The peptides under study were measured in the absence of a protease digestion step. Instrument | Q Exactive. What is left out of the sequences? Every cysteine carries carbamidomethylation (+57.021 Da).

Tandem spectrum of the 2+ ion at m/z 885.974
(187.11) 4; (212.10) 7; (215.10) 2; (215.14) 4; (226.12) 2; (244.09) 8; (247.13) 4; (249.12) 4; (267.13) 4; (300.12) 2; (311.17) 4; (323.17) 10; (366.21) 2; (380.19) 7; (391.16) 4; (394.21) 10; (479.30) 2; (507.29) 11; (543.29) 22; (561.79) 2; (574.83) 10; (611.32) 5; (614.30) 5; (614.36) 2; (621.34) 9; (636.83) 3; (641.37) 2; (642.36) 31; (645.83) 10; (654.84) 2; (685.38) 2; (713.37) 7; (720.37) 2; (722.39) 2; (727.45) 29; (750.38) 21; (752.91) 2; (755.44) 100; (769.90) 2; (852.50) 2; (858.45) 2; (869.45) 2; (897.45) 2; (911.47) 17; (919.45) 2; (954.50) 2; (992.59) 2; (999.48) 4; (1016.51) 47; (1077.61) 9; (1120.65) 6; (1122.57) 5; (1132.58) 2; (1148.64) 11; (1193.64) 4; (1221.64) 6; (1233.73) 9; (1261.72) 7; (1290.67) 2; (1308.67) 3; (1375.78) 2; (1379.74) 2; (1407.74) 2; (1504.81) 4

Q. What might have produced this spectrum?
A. GRITDVIPPQAINEFT (prob. 99%)

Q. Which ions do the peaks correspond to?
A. b7 = 755.44, y9 = 1016.51, b6 = 642.36, a7 = 727.45, b5 = 543.29, internal PPQAI = 507.29, b11 = 1148.64, internal PPQ = 323.17, internal PPQA = 394.21, b11++ = 574.83, a12 = 1233.73, b10 = 1077.61, internal PPQAIN = 621.34, internal NE = 244.09, b12 = 1261.72, a11 = 1120.65, internal NEF = 391.16, internal DV-CO = 187.11, y9-NH3 = 999.48, internal IT = 215.14, y2 = 267.13, y2-H2O = 249.12, b14 = 1504.81, b8 = 852.50, internal PQ = 226.12, a6 = 614.36, y8 = 919.45, b14++ = 752.91, b13 = 1375.78, internal DV = 215.10

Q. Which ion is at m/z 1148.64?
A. It is b11 at m/z 1148.64: the first 11 residues (GRITDVIPPQA), charge 1+.

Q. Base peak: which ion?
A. The m/z 755.44 peak is b7, meaning the first 7 residues (GRITDVI), charge 1+.

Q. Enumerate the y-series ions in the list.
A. y2, y8 and y9.